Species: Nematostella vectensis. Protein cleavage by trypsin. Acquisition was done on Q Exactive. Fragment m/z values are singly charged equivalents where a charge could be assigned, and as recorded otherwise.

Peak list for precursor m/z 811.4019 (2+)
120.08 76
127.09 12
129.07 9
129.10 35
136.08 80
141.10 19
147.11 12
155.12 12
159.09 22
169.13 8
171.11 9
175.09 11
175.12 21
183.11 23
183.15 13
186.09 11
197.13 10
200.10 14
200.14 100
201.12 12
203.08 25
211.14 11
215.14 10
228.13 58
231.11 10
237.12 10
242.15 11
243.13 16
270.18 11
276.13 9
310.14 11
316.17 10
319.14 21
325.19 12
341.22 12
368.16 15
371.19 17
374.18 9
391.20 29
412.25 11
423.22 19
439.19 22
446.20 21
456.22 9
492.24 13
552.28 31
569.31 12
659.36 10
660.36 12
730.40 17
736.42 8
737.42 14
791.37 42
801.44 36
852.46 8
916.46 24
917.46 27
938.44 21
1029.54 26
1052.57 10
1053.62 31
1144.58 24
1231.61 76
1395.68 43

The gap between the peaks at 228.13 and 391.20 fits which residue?
The step is 163.07; tyrosine (Y) has residue mass 163.06 and matches it.

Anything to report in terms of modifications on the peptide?
No reportable modification.

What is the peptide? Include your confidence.
NLYSDIDAAWNALR
Reliability: 99%

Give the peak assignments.
y1 = 175.12; y5 = 659.36; y6 = 730.40; y7 = 801.44; y8 = 916.46; y9 = 1029.54; y10 = 1144.58; y11 = 1231.61; b2 = 228.13; b3 = 391.20; a2 = 200.14; internal-IDAA = 371.19; immonium Y = 136.08; immonium W = 159.09; y8 iso1 = 917.46